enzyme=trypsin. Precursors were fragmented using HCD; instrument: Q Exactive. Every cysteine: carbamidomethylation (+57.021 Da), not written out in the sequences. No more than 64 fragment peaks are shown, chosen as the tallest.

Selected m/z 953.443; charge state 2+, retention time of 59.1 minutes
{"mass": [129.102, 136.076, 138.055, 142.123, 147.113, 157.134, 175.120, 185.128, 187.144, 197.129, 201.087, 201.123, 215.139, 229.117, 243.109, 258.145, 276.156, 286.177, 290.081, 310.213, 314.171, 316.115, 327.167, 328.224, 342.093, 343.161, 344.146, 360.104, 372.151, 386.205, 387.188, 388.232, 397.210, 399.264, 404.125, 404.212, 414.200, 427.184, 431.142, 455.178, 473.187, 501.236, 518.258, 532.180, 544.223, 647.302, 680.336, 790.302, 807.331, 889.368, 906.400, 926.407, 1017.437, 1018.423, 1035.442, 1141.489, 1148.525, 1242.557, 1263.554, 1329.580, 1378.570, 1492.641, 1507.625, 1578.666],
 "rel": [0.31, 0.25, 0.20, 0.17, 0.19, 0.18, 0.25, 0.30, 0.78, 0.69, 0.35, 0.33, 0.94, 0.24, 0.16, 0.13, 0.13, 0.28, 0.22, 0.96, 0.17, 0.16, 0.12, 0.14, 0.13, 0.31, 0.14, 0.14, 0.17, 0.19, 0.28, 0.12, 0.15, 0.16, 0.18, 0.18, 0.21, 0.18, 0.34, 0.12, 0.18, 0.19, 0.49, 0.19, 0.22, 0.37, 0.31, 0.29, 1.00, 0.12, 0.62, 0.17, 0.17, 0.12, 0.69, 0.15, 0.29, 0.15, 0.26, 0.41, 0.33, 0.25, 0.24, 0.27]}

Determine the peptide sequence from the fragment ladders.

Precursor record: m/z 953.443 | charge 2+ | neutral mass 1904.871 Da.

Here is the y series, read from the C-terminus and starting from water plus a proton (19.018):
y1 147.113: +128.095 = K
y2 276.156: +129.043 = E
y3 404.212: +128.056 = Q
y4 518.258: +114.046 = N
y5 647.302: +129.044 = E
y6 807.331: +160.029 = C(+57.02)
y7 906.400: +99.069 = V
y8 1035.442: +129.042 = E
y9 1148.525: +113.083 = L/I
y10 1263.554: +115.029 = D
y11 1378.570: +115.016 = D
y12 1507.625: +129.055 = E
y13 1578.666: +71.041 = A
Going from the last y ion to the whole peptide (MH+): 327.21 = a gap, left open

b series, reading in from the N-terminus, initial value a proton (1.007):
b2 215.139: +214.132 = a mass that would fit L/I + T
b3 328.224: +113.085 = L/I
b4 399.264: +71.040 = A

Reading, N- to C-terminus: (214.132 Da)LAEDDLEVCENQEK (unresolved stretches are given as masses). L = Leu or Ile.

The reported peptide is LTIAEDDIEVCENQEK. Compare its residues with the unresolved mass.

- LT: calculated 214.132, observed 214.132
Its calculated mass is 1904.867 Da, and the precursor gives 1904.871.

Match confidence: confident, 99%
Annotated peaks: 807.331: y6 | 310.213: b3-H2O | 215.139: b2 | 187.144: a2 | 1035.442: y8 | 197.129: b2-H2O | 906.400: y7 | 518.258: y4 | 647.302: y5 | 201.087: internal-AE | 431.142: internal-AEDD | 1378.570: y11 | 201.123: internal-DI-CO | 129.102: y1-H2O | 185.128: internal-IA | 790.302: y6-NH3 | 1148.525: y9 | 387.188: y3-NH3 | 286.177: internal-TIA | 1578.666: y13 | 1263.554: y10 | 229.117: internal-DI | 1507.625: y12 | 290.081: internal-CE | 386.205: y3-H2O | 532.180: internal-CENQ | 147.113: y1 | 501.236: y4-NH3 | 157.134: internal-IA-CO | 404.212: y3 | 473.187: internal-EDDI | 404.125: internal-CEN | 1017.437: y8-H2O | 314.171: internal-IAE | 372.151: internal-ENQ | 399.264: b4 | 316.115: internal-AED | 243.109: internal-NQ | 360.104: internal-EDD | 328.224: b3 | 344.146: internal-DDI | 276.156: y2 | 258.145: y2-H2O | 342.093: internal-EDD-H2O | 1018.423: y8-NH3 | 889.368: y7-NH3